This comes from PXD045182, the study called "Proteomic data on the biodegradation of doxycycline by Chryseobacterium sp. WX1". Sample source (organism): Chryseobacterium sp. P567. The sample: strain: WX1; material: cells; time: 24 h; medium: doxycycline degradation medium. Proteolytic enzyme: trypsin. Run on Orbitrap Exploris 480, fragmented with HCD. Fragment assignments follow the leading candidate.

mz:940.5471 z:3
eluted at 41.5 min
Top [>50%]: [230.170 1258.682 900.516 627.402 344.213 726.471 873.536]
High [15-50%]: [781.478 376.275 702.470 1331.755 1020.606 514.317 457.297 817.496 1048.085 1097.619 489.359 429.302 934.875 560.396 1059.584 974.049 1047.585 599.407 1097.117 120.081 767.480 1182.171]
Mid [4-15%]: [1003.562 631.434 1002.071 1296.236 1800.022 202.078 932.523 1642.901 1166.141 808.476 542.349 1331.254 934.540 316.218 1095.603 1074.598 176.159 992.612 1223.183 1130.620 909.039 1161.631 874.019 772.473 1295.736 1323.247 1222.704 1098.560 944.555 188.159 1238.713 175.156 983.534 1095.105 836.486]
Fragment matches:
376.28	y1 +K(+229.16)
489.36	y2 +L
560.40	y3 +A
631.43	y4 +A
316.22	y4²⁺
702.47	y5 +A
817.50	y6 +D
932.52	y7 +D
1003.56	y8 +A
1074.60	y9 +A
1161.63	y10 +S
1258.68	y11 +P
808.48	y12²⁺ +K(+229.16)
1800.02	y14 +PS
900.52	y14²⁺
974.05	y15²⁺ +F
1047.59	y16²⁺ +F
1097.12	y17²⁺ +V
1182.17	y19²⁺ +GI
1238.71	y20²⁺ +L
344.21	b1 +(+229.16)-N
457.30	b2 +L
514.32	b3 +G
627.40	b4 +I
726.47	b5 +V
873.54	b6 +F
1020.61	b7 +F
781.48	b10²⁺ +PSK(+229.16)
909.04	b13²⁺ +PSA
944.56	b14²⁺ +A
1002.07	b15²⁺ +D
1059.58	b16²⁺ +D
1095.11	b17²⁺ +A
1130.62	b18²⁺ +A
1166.14	b19²⁺ +A
772.47	b10-H2O²⁺
429.30	a2
599.41	a4
992.61	a7
934.54	precursor-H2O³⁺
934.88	precursor-NH3³⁺
542.35	internal PSK(+229.16)
120.08	F immonium
230.17	whole tag
1048.09	y16²⁺+i
1095.60	b17²⁺+i
1097.62	y17²⁺+i
Sequence: (+229.16)-NLGIVFFPSK(+229.16)PSAADDAAALK(+229.16)
ID confidence: confident, 99%
Calculated monoisotopic mass: 2818.6202 Da | Precursor error: -0.2 ppm | Intensity explained: 87% | Backbone bonds with an ion: 19 of 20 | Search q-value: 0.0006 | Protein match: Periplasmic chaperone PpiD (EU348_13335, A0A411DP82) | Observed mass: 2818.619 Da | Order taken from the database: P8-S9